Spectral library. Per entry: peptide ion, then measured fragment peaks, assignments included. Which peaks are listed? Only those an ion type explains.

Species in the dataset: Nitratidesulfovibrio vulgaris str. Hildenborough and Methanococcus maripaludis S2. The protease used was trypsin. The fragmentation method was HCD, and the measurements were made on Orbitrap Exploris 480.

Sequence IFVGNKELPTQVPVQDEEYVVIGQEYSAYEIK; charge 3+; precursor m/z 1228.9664
101.071=4.0 <imm. Q>
120.081=4.5 <imm. F>
129.103=6.3 <y1-H2O+>
136.076=3.8 <imm. Y>
147.113=8.9 <y1+>
169.135=6.8 <int VP-CO>
197.128=4.6 <int VP>
233.166=7.1 <a2+>
260.197=9.2 <y2+>
261.160=16.2 <b2+>
309.157=4.0 <int PTQ-H2O>
325.187=18.5 <int QVP>
327.168=10.5 <int PTQ>
371.230=7.9 <y3-H2O+>
389.239=9.2 <y3+>
398.240=4.7 <int VIGQ>
426.235=16.5 <int PTQV>
440.213=16.2 <int PVQD>
502.181=4.6 <int QDEE>
552.306=18.4 <y4+>
569.257=16.7 <int PVQDE>
623.339=9.6 <y5+>
698.300=28.7 <int PVQDEE>
710.377=19.4 <y6+>
770.421=4.0 <b7-H2O+>
788.429=17.9 <b7+>
873.431=16.4 <y7+>
884.489=5.0 <b8-NH3+>
901.517=47.3 <b8+>
1002.481=15.1 <y8+>
1012.522=4.5 <b18++>
1094.053=5.8 <b19++>
1094.555=9.5 <b19++ 13C>
1130.532=16.4 <y9+>
1143.588=5.1 <b20++>
1144.088=11.3 <b20++ 13C>
1187.560=100.0 <y10+>
1223.277=3.8 <parent-NH3+++>
1300.646=44.6 <y11+>
1326.742=59.9 <b12+>
1399.712=38.2 <y12+>
1498.779=14.9 <y13+>
1661.847=4.8 <y14+>
Certainty: 99%

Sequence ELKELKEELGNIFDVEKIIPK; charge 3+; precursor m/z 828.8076
102.055=8.6 <a1+>
120.081=12.7 <imm. F>
129.103=81.5 <y1-H2O+>
130.087=4.3 <y1-NH3+>
147.113=14.3 <y1+>
215.140=19.3 <a2+>
226.156=14.6 <y2-H2O+>
242.187=6.6 <int LK>
243.136=8.5 <b2+>
244.166=100.0 <y2+>
357.253=9.7 <y3+>
371.231=8.6 <b3+>
482.261=9.6 <b4-H2O+>
484.314=5.2 <int LKEL>
500.275=13.3 <b4+>
544.821=12.7 <y9++>
585.330=7.8 <b10++>
595.347=10.5 <b5-H2O+>
598.431=12.1 <y5+>
613.355=11.5 <b5+>
633.343=14.7 <b11-H2O++>
642.348=11.7 <b11++>
689.883=7.5 <b12-H2O++>
690.381=8.1 <b12-NH3++>
698.888=8.9 <b12++>
699.393=9.9 <b12++ 13C>
727.474=9.8 <y6+>
743.428=5.4 <y13++>
748.091=7.4 <y19+++>
820.932=6.3 <b14-H2O++>
822.807=22.1 <parent-H2O+++>
823.138=42.5 <parent-NH3+++>
826.543=9.3 <y7+>
870.493=5.7 <b7+>
935.490=5.4 <b16-NH3++>
936.524=8.1 <y16++>
941.573=24.0 <y8+>
993.067=5.3 <y17++>
993.573=8.3 <y17++ 13C>
999.039=4.9 <b17-H2O++>
999.533=12.6 <b8+>
1008.052=6.4 <b17++>
1055.586=11.7 <b18-H2O++>
1057.592=9.6 <y18++>
1064.596=13.0 <b18++>
1088.637=41.4 <y9+>
1112.135=12.4 <b19-H2O++>
1112.622=19.5 <b9+>
1121.142=17.6 <b19++>
1121.630=37.3 <y19++>
1169.642=4.4 <b10+>
1265.679=4.8 <b11-H2O+>
1266.680=4.8 <b11-NH3+>
1283.691=7.6 <b11+>
1372.787=5.5 <y12+>
Certainty: 99%

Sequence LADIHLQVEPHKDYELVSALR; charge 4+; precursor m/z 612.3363
102.055=7.2 <imm. E>
110.072=16.1 <imm. H>
136.076=15.8 <imm. Y>
157.134=31.9 <a2+>
175.119=10.8 <y1+>
185.129=19.5 <b2+>
235.120=7.3 <int PH>
251.150=8.7 <int IH>
288.204=6.4 <y2+>
300.156=10.9 <b3+>
359.241=12.4 <y3+>
437.214=8.8 <int ADIH>
446.273=100.0 <y4+>
479.263=4.4 <int DIHL>
522.305=7.1 <a5+>
545.342=51.5 <y5+>
550.298=16.3 <b5+>
597.329=8.6 <y10++>
634.665=3.9 <b16+++>
658.430=18.4 <y6+>
663.380=10.0 <b6+>
665.857=10.7 <y11++>
678.700=23.0 <y17+++>
714.385=38.7 <y12++>
716.395=13.4 <y18+++>
754.737=19.1 <y19+++>
769.908=6.6 <y13-H2O++>
770.354=7.7 <int PHKDYE>
778.417=49.2 <y20+++>
787.470=8.8 <y7+>
791.443=9.9 <b7+>
828.446=6.7 <y14++>
830.437=4.9 <b14++>
883.960=9.0 <y15-NH3++>
890.512=8.4 <b8+>
892.475=14.2 <y15++>
894.953=23.9 <b15++>
949.012=20.1 <y16++>
949.513=25.7 <y16++ 13C>
950.532=14.3 <y8+>
951.506=16.5 <b16++>
1019.544=9.5 <b9+>
1065.563=21.9 <y9+>
1193.657=13.0 <y10+>
Certainty: 99%

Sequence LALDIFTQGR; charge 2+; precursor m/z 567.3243
101.072=1.5 <imm. Q>
120.081=6.8 <imm. F>
157.134=41.9 <a2+>
175.120=5.6 <y1+>
185.129=55.4 <b2+>
201.124=7.2 <int LD-CO>
229.119=11.2 <int LD>
232.141=4.6 <y2+>
233.167=3.0 <int IF-CO>
261.162=2.5 <int IF>
298.214=6.7 <b3+>
300.157=11.7 <int ALD>
342.203=7.6 <int LDI>
352.198=2.6 <y6-H2O++>
360.201=9.6 <y3+>
376.191=1.6 <int DIF>
385.246=3.6 <a4+>
395.230=1.2 <b4-H2O+>
413.241=28.6 <b4+>
444.222=1.7 <y4-NH3+>
461.249=36.3 <y4+>
475.258=1.4 <y8++>
489.272=1.4 <int LDIF>
498.334=5.4 <a5+>
526.325=2.3 <b5+>
590.305=3.4 <y5-H2O+>
591.294=3.8 <y5-NH3+>
608.317=98.3 <y5+>
721.402=56.6 <y6+>
818.424=2.4 <y7-H2O+>
819.407=1.9 <y7-NH3+>
836.430=100.0 <y7+>
949.515=69.5 <y8+>
1020.554=28.2 <y9+>
Certainty: 99%

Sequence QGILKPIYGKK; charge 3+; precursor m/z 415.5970
101.071=12.5 <a1+>
129.102=100.0 <y1-H2O+>
130.087=24.7 <y1-NH3+>
136.076=15.7 <imm. Y>
147.113=31.5 <y1+>
158.093=5.1 <a2+>
168.077=6.0 <b2-H2O+>
169.061=3.2 <b2-NH3+>
186.088=7.1 <b2+>
281.161=10.0 <b3-H2O+>
310.204=6.1 <b6-H2O++>
332.230=11.8 <y3+>
349.190=5.7 <int YGK>
353.219=17.8 <y6++>
367.234=4.7 <b7-NH3++>
394.245=7.8 <b4-H2O+>
409.593=21.3 <parent-H2O+++>
473.805=3.9 <y8++>
477.275=3.7 <b9-NH3++>
495.294=34.1 <y4+>
522.340=7.8 <b5-H2O+>
549.839=6.2 <b10++>
558.865=5.8 <y10++>
608.378=8.5 <y5+>
620.377=6.3 <b6-NH3+>
705.437=39.7 <y6+>
733.462=6.7 <b7-NH3+>
Certainty: 99%